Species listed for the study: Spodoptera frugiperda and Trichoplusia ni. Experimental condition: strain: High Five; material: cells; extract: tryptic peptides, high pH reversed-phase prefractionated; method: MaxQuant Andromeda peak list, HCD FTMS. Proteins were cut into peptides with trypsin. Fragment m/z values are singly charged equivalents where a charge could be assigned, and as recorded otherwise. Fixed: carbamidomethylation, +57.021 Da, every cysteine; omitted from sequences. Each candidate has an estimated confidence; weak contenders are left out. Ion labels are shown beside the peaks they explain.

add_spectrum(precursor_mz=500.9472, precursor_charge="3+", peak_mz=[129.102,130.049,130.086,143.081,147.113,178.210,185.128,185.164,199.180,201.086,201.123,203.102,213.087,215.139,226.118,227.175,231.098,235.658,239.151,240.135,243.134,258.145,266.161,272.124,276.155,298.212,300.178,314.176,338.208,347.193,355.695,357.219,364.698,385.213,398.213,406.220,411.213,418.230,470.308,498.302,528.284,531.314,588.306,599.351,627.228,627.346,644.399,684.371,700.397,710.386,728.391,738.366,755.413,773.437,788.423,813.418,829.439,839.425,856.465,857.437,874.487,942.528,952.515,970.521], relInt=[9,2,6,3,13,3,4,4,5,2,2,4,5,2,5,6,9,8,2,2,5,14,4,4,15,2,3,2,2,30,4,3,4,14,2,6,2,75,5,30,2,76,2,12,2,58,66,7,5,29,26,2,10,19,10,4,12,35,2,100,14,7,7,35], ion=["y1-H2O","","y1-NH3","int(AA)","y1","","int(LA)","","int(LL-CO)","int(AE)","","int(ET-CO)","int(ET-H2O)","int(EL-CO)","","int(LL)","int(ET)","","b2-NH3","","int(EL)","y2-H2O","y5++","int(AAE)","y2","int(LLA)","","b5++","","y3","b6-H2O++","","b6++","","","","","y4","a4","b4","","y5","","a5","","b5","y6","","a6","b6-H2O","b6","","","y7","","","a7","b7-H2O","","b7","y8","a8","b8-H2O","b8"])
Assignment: VRELETELLAAEK, 99%
Modified residues: none | Calculated monoisotopic mass: 1499.8195 Da | Precursor mass error: +0.2 ppm | Cleavages seen: 9 of 12 | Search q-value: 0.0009 | Measured neutral mass: 1499.820 Da